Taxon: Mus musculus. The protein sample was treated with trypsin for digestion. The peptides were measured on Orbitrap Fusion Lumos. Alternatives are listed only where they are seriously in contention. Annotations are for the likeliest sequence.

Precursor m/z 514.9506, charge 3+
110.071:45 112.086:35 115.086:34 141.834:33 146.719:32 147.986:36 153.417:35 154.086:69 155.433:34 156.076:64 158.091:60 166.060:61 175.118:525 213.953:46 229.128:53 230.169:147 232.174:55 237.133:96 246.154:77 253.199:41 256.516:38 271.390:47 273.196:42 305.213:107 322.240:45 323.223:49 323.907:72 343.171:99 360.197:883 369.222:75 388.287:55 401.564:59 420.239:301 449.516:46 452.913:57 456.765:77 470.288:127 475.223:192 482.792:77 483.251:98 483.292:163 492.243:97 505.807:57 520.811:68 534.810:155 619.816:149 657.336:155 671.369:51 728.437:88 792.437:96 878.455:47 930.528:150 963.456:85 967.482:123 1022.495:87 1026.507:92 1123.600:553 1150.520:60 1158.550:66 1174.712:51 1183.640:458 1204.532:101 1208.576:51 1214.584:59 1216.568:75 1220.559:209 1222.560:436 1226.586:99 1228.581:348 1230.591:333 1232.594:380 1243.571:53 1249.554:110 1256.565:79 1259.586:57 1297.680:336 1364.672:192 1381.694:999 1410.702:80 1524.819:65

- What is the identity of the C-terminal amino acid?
  Arginine, symbol R.

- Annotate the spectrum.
  175.118 is y1 +R | 246.154 is y2 +A | 360.197 is y3 +N | 475.223 is y4 +D | 1123.600 is y7 +SK[+304.2071]E | 420.239 is b1 +[+304.2071]-D | 470.288 is b3++ +SK[+304.2071] | 534.810 is b4++ +E | 1183.640 is b5 +D | 1297.680 is b6 +N | 158.091 is y1-NH3 | 229.128 is y2-NH3 | 343.171 is y3-NH3 | 112.086 is imm(R-NH3) | 305.213 is tag ion

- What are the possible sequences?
  * [+304.2071]-DSK[+304.2071]EDNAR, probability 0.99

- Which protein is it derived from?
  GTP-binding protein RAD (Rrad, O88667), residues 256 to 263.

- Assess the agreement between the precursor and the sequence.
  Against the calculated m/z of 514.9504, the error is +0.3 ppm.